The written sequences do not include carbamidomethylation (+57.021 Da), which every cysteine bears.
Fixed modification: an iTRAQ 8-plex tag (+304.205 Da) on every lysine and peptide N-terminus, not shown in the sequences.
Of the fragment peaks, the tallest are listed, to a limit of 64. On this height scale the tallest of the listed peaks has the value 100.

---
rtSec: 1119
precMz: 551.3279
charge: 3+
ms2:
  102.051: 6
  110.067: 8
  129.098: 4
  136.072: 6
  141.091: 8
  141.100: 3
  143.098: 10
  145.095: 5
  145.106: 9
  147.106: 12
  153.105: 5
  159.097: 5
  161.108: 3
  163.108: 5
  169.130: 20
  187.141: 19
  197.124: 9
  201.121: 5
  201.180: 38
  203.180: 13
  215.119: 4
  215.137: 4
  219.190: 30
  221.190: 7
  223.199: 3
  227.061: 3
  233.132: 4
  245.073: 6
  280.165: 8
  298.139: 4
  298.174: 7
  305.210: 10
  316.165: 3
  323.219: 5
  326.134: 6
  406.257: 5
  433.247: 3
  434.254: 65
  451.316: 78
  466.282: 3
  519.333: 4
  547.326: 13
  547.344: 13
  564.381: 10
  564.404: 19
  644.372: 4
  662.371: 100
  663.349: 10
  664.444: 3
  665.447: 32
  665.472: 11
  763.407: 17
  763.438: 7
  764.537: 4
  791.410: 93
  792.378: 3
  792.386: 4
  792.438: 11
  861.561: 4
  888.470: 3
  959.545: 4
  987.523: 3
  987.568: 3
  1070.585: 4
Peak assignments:
mz,ion
451.316,y1
564.404,y2
665.447,y3
861.561,y5
434.254,b1
547.344,b2
662.371,b3
791.410,b4
888.470,b5
987.523,b6
1070.585,b7-18
406.257,a1
201.121,internal VT
215.137,internal TL
280.165,internal PVT-18
298.174,internal PVT
305.210,whole tag
What it could be: {"ELDEPVTLK": "firm"}
Modified residues: only the fixed ones
Chemical formula: C60[13C]14H126N16[15N]2O23
Monoisotopic mass: 1650.9654 Da
Precursor mass error: -2.1 ppm
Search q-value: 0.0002
Observed mass: 1650.962 Da

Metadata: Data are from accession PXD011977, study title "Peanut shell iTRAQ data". Taxonomy: Arachis hypogaea. Sample details: run type: fraction series; material: shell; extract: high-pH reversed-phase peptide fraction; itraq channels: mixed treatment conditions. The proteins underwent trypsin digestion. Which instrument? TripleTOF 5600.